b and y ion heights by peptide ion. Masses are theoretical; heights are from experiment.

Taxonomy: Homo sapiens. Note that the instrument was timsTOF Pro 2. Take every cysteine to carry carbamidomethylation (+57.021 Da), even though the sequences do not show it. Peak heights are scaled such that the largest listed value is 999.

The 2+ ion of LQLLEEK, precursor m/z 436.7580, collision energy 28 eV
(242.150,468) = b2
(276.155,257) = y2
(405.198,580) = y3
(518.282,424) = y4
(631.366,999) = y5
(759.425,698) = y6

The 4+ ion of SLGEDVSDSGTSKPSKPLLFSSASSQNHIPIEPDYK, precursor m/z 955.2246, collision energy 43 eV
(387.187,500) = b4
(502.214,445) = b5
(522.256,151) = y4
(601.283,266) = b6
(651.298,564) = y5
(677.344,541) = y11++
(680.815,999) = b14++
(803.342,371) = b8
(861.435,889) = y7
(960.460,564) = y17++
(1073.544,536) = y19++

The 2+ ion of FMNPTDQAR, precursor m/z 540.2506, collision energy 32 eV
(279.116,337) = b2
(374.215,219) = y3
(393.159,390) = b3
(590.289,182) = y5
(687.342,999) = y6
(801.385,261) = y7
(932.425,201) = y8

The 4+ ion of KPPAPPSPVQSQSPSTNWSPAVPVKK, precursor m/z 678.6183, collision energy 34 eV
(226.155,348) = b2
(275.208,330) = y2
(369.747,667) = y7++
(386.721,340) = b8++
(394.245,305) = b4
(436.255,440) = b9++
(471.329,672) = y4
(491.298,356) = b5
(500.285,294) = b10++
(543.801,883) = b11++
(570.397,354) = y5
(641.434,389) = y6
(651.346,351) = b13++
(657.364,300) = y12++
(675.382,999) = b7
(705.891,427) = y13++
(738.487,745) = y7
(743.388,273) = b15++
(749.407,348) = y14++
(825.519,526) = y8
(856.952,543) = y16++
(871.504,794) = b9
(920.981,424) = y17++
(970.515,281) = y18++
(987.489,138) = b19++
(999.562,281) = b10
(1011.599,208) = y9
(1086.594,211) = b11
(1125.641,273) = y10
(1214.653,246) = b12
(1497.806,238) = y14

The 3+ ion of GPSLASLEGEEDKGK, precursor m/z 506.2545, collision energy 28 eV
(242.114,489) = b3
(355.198,335) = b4
(381.685,639) = y7++
(426.235,581) = b5
(446.206,560) = y8++
(447.256,425) = y4
(502.748,250) = y9++
(513.267,464) = b6
(546.264,685) = y10++
(576.299,403) = y5
(581.783,546) = y11++
(626.351,342) = b7
(638.325,268) = y12++
(681.841,435) = y13++
(705.341,518) = y6
(730.367,696) = y14++
(762.363,828) = y7
(812.415,185) = b9
(891.405,999) = y8
(1004.490,221) = y9
(1091.521,285) = y10

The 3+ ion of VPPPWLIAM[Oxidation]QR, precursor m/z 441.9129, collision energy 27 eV
(303.178,343) = y2
(391.234,541) = b4
(450.213,294) = y3
(521.250,731) = y4
(564.305,426) = y9++
(577.313,446) = b5
(634.334,999) = y5
(690.397,363) = b6
(747.418,297) = y6

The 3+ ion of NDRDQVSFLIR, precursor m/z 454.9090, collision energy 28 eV
(288.203,36) = y2
(401.287,388) = y3
(489.274,317) = y8++
(501.205,292) = b4
(548.355,380) = y4
(594.804,644) = b10++
(624.838,371) = y10++
(629.264,515) = b5
(635.388,999) = y5
(728.332,350) = b6
(734.456,278) = y6
(815.364,253) = b7

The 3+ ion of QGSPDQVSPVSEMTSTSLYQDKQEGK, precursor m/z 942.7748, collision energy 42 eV
(461.235,280) = y4
(485.199,211) = b5
(498.243,534) = y8++
(692.341,173) = y12++
(704.357,507) = y6
(712.326,526) = b7
(799.358,400) = b8
(832.416,296) = y7
(896.411,192) = b9
(1014.483,534) = y18++
(1057.999,999) = y19++
(1082.511,415) = b11
(1107.533,319) = y20++
(1108.563,392) = y9
(1195.595,442) = y10
(1340.606,315) = b25++
(1342.594,234) = b13
(1383.675,215) = y12
(1484.723,246) = y13

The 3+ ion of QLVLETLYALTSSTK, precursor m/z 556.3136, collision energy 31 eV
(242.150,398) = b2
(422.225,558) = y4
(435.732,469) = y8++
(523.272,999) = y5
(583.345,423) = b5
(636.356,519) = y6
(684.393,480) = b6
(707.393,715) = y7
(797.477,331) = b7
(870.457,270) = y8

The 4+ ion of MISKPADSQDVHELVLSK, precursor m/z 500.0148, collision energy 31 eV
(234.145,661) = y2
(347.229,749) = y3
(413.245,630) = y7++
(446.297,557) = y4
(520.293,457) = y9++
(557.312,350) = b5
(559.381,860) = y5
(627.838,615) = y11++
(628.349,488) = b6
(655.314,258) = b12++
(685.352,603) = y12++
(688.424,860) = y6
(719.835,911) = b13++
(720.870,772) = y13++
(743.376,357) = b7
(769.396,999) = y14++
(825.483,968) = y7
(830.408,423) = b8
(833.444,772) = y15++
(924.551,361) = y8
(1039.578,430) = y9
(1254.669,315) = y11